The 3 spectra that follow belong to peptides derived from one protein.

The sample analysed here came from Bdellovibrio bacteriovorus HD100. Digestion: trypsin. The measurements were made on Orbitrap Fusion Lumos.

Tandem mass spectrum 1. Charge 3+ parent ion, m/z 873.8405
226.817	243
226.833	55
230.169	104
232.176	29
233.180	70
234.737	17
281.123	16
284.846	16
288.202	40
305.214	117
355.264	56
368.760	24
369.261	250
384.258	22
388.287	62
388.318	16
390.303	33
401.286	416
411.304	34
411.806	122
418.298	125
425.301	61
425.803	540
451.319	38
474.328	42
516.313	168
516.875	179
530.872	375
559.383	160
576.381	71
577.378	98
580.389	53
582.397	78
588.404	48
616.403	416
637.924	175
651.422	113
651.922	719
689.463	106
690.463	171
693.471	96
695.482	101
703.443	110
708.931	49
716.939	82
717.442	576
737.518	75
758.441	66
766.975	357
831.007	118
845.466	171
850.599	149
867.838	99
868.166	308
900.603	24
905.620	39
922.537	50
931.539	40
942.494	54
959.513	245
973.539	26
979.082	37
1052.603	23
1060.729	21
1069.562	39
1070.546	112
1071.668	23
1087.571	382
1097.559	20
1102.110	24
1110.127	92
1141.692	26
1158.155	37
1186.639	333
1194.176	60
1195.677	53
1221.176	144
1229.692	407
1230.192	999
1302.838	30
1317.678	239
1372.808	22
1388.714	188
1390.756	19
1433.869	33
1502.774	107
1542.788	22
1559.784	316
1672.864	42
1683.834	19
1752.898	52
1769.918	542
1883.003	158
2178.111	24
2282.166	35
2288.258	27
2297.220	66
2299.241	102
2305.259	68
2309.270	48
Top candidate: (+304.21)-K(+304.21)LPLGNAMVQNSLEDLLR
Reliability: 0.99
Peak identities: {"b7²⁺": 651.922, "b8²⁺": 717.442, "y16": 1769.918, "b2²⁺": 425.803, "y3": 401.286, "b6²⁺": 616.403, "y9": 1087.571, "b4²⁺": 530.872, "b9²⁺": 766.975, "y10": 1186.639, "y14": 1559.784, "parent-NH3³⁺": 868.166, "b1²⁺": 369.261, "y8": 959.513, "y11": 1317.678, "y12": 1388.714, "y7": 845.466, "y4": 516.313, "b5²⁺": 559.383, "y17": 1883.003, "b2": 850.599, "b10²⁺": 831.007, "intact tag": 305.214, "y9-NH3": 1070.546, "parent-H2O³⁺": 867.838, "b15²⁺": 1110.127, "b1": 737.518, "y6": 758.441, "y8-NH3": 942.494, "y16-NH3": 1752.898, "b12-H2O²⁺": 922.537, "b8-NH3²⁺": 708.931, "b3²⁺": 474.328, "y15": 1672.864, "y2": 288.202, "b12²⁺": 931.539, "y9-H2O": 1069.562, "b13-H2O²⁺": 979.082, "b16-NH3²⁺": 1158.155, "b8": 1433.869, "b7": 1302.838, "b14²⁺": 1052.603, "y3-NH3": 384.258, "b4": 1060.729}

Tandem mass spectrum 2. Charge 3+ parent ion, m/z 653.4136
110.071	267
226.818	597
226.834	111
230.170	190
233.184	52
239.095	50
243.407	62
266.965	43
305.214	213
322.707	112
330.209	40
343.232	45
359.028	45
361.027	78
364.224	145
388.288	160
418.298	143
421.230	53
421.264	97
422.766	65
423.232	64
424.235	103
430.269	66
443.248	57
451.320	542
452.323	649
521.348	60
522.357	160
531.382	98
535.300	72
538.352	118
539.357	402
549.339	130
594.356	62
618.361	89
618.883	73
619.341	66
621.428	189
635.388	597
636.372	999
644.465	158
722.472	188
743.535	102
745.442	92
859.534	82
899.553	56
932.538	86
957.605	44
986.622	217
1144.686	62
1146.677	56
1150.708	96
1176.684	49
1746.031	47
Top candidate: (+304.21)-ILLVENIHTVAK(+304.21)
Reliability: 0.99
Peak identities: {"y1": 451.320, "immonium H": 110.071, "b6": 986.622, "intact tag": 305.214, "y3": 621.428, "y4": 722.472, "y2": 522.357, "b3": 644.465, "b1": 418.298, "b4": 743.535, "b2": 531.382, "y5-H2O²⁺": 421.264, "y5": 859.534, "b8²⁺": 618.883, "y5²⁺": 430.269}

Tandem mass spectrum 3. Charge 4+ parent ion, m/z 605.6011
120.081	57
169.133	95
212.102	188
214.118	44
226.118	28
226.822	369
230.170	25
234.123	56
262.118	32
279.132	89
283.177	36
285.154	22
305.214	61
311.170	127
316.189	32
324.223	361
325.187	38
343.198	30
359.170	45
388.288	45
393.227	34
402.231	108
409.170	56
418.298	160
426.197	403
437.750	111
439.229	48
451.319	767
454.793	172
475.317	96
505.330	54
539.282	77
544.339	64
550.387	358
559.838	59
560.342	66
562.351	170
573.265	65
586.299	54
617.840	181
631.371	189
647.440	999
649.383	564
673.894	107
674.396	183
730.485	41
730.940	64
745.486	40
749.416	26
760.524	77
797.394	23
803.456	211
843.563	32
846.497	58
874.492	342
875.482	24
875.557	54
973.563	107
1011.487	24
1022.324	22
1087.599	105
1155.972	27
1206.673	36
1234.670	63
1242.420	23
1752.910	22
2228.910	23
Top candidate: (+304.21)-IGSSPGAVNFPNVDLPVK(+304.21)
Reliability: 0.99
Peak identities: {"y3": 647.440, "y1": 451.319, "b4": 649.383, "internal PNVD": 426.197, "y3²⁺": 324.223, "y2": 550.387, "b7": 874.492, "b6": 803.456, "b4-H2O": 631.371, "internal PN": 212.102, "b3": 562.351, "b1": 418.298, "internal PNV": 311.170, "b8": 973.563, "b9": 1087.599, "b2": 475.317, "y4": 760.524, "internal PNVDL": 539.282, "b3-H2O": 544.339, "b10": 1234.670, "intact tag": 305.214, "a7": 846.497, "immonium F": 120.081, "internal NF-CO": 234.123, "y5": 875.557, "internal PGAVNF": 586.299, "internal PGAVN": 439.229, "internal NFP": 359.170, "internal VN": 214.118, "internal PGAV": 325.187, "a10": 1206.673, "internal NF": 262.118, "internal PGA": 226.118, "internal AVN": 285.154}

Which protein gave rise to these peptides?
D-3-phosphoglycerate dehydrogenase (serA, Q6MJ91).

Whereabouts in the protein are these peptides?
ILLVENIHTVAK (6-17), KLPLGNAMVQNSLEDLLR (177-194), IGSSPGAVNFPNVDLPVK (310-327).

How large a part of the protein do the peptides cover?
Coverage by residue: 48 of 401 (12%).